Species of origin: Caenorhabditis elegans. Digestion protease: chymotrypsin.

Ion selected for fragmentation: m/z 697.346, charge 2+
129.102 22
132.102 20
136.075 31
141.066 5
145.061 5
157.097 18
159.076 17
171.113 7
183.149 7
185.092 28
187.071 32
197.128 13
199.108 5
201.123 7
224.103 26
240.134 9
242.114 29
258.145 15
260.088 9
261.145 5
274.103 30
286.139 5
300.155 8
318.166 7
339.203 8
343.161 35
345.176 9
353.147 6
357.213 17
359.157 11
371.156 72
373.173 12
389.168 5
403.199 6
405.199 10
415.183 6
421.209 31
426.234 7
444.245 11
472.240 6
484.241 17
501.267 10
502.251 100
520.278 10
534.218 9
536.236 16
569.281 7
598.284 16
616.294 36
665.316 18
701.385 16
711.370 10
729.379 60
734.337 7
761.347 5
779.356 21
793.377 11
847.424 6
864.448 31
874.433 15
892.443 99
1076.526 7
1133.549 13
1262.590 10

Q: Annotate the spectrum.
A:
y1 132.102
Imm-Y 136.075
SG internal 145.061
PS-CO internal 157.097
GE-CO internal 159.076
PS internal 185.092
GE internal 187.071
PSG-H2O internal 224.103
b2-H2O 240.134
PSG internal 242.114
b2 258.145
SGD internal 260.088
y2 261.145
SGE internal 274.103
GDI internal 286.139
y3-H2O 300.155
y3 318.166
b3-H2O 339.203
b3 357.213
VSGD internal 359.157
PSGE internal 371.156
EVSG internal 373.173
y4 405.199
b4-H2O 426.234
b4 444.245
b5-NH3 484.241
b5 501.267
y5 502.251
b6-H2O 598.284
b6 616.294
y6 665.316
a7 701.385
b7-H2O 711.370
b7 729.379
a8 864.448
b8-H2O 874.433
b8 892.443
b10 1076.526
b11 1133.549
b12 1262.590

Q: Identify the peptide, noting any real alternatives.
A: KEVSGDIYPSGEL
Probability: 99%
Alternatives: none

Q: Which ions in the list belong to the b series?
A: b2, b3, b4, b5, b6, b7, b8, b10, b11 and b12.

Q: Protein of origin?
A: Glucose-6-phosphate 1-dehydrogenase (gspd-1, Q27464), residues 381 to 393.